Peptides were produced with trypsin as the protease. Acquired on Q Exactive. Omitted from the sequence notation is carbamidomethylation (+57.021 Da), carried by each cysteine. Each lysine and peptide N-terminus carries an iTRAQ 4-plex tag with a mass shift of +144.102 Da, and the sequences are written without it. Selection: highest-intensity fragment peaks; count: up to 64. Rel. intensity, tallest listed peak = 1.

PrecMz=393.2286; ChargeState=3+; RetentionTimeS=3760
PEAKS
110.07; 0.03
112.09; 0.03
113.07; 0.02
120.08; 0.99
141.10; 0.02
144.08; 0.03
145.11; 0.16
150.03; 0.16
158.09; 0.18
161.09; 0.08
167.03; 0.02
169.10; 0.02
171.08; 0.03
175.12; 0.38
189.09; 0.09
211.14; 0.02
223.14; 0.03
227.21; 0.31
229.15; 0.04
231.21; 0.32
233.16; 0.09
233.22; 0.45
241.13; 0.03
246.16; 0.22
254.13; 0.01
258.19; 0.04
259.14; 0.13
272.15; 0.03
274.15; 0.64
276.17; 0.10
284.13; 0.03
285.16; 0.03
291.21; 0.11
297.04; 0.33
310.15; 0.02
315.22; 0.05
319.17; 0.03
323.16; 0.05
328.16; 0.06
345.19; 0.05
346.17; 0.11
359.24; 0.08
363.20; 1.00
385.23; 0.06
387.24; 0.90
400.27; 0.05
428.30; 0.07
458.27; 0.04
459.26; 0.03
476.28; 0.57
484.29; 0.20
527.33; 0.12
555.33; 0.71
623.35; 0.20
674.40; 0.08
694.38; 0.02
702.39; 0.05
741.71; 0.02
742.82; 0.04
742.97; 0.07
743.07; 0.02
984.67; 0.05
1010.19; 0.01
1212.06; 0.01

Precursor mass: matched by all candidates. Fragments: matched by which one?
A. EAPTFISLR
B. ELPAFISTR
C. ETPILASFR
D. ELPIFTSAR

ELPAFISTR, candidate B. For the b and y ions, the match counts are 3 for A, 11 for B, 2 for C and 6 for D.

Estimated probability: 99%
Fragment annotation: 112.09: imm R-NH3; 120.08: imm F; 141.10: internal-PA-CO; 145.11: tag ion; 158.09: y1-NH3; 161.09: internal-ST-CO; 169.10: internal-PA; 171.08: internal-ST-H2O; 175.12: y1; 189.09: internal-ST; 211.14: internal-LP; 246.16: a1; 259.14: y2-NH3; 274.15: b1; 276.17: y2; 345.19: y3-H2O; 346.17: y3-NH3; 359.24: a2; 363.20: y3; 387.24: b2; 458.27: y4-H2O; 476.28: y4; 484.29: b3; 527.33: a4; 555.33: b4; 623.35: y5; 674.40: a5; 694.38: y6; 702.39: b5